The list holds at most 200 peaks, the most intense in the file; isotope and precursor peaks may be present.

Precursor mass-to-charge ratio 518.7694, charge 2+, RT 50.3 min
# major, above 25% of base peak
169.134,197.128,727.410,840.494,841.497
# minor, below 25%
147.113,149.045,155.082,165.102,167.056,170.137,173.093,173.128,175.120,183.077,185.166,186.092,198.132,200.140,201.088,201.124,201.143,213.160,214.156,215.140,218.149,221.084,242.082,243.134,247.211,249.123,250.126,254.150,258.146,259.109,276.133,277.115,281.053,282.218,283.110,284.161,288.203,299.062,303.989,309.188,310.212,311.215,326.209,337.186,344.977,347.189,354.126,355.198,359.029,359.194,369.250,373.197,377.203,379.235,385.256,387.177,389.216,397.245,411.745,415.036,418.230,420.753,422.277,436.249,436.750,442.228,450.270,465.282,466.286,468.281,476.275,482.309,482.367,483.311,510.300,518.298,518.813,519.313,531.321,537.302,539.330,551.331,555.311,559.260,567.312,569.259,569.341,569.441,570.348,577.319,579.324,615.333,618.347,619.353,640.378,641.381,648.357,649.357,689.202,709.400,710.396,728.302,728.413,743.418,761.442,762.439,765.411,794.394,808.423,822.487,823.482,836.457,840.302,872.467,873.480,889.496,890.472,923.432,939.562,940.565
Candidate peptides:
* EAAFSLAEAK - strong
Theoretical neutral mass: 1035.5237 Da
Mass error: +0.6 ppm
Intensity explained: 3%
Bonds covered: 8 of 9
Order not shown by the fragments: E1-A2
Peak annotations: y_1+ at 147.113, y_2+ at 218.149, y_3+ at 347.189, y_4+ at 418.230, y_5+ at 531.321, y_6+ at 618.347, y_7+ at 765.411, y_8+ at 836.457, b_2+ at 201.088, y_2-H2O+ at 200.140, y_2-NH3+ at 201.124, y_9-NH3+ at 890.472, b_2-H2O+ at 183.077, a_2+ at 173.093, y_6+ M+1 at 619.353

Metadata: Sample origin: Bos taurus. Experimental condition: material: hypothalamic arcuate nucleus. Enzymatic digestion was performed using trypsin. The spectra come from Q Exactive HF, and fragmentation was by HCD.